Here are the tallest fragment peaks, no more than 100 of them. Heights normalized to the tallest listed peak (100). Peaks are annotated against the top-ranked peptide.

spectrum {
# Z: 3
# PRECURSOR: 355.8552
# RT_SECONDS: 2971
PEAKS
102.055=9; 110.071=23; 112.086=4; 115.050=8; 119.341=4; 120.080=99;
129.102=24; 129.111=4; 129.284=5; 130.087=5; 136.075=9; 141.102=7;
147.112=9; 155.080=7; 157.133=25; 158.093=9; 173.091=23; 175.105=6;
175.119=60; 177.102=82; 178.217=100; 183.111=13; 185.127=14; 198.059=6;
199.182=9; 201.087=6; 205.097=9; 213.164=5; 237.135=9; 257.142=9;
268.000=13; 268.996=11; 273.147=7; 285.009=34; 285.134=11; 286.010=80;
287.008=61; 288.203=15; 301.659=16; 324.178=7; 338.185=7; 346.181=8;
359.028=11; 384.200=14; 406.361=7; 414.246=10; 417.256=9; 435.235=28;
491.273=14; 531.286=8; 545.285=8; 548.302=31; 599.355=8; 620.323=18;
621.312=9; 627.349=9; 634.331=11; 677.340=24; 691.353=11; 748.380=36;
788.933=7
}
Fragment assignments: 102.055 -> immonium E, 112.086 -> immonium R-NH3, 120.080 -> immonium F, 158.093 -> y1-NH3, 175.119 -> y1, 177.102 -> a2, 205.097 -> b2, 417.256 -> y2, 548.302 -> y3, 677.340 -> y4, 748.380 -> y5
Proposed peptide: GFLAEMK(gg)R [almost certain]
Modifications: a diglycine remnant of ubiquitin on K7 | Mass error: +0.1 ppm | Explained intensity: 33% | Cleavages seen: 6 of 7 | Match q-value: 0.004 | Observed mass: 1064.544 Da | Residues the ladder does not order: G1-F2

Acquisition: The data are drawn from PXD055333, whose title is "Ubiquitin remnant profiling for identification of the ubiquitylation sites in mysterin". Source species: Homo sapiens. Sample details: strain: HEK293T; material: cells; genotype: mysterin RING finger and ATPase mutant (H4014N/K2426A/K2775A) overexpression; extract: K-ε-GG ubiquitin remnant peptide enrichment. Peptides were produced with trypsin as the protease. Note that the data were acquired on Orbitrap Fusion Lumos with HCD fragmentation.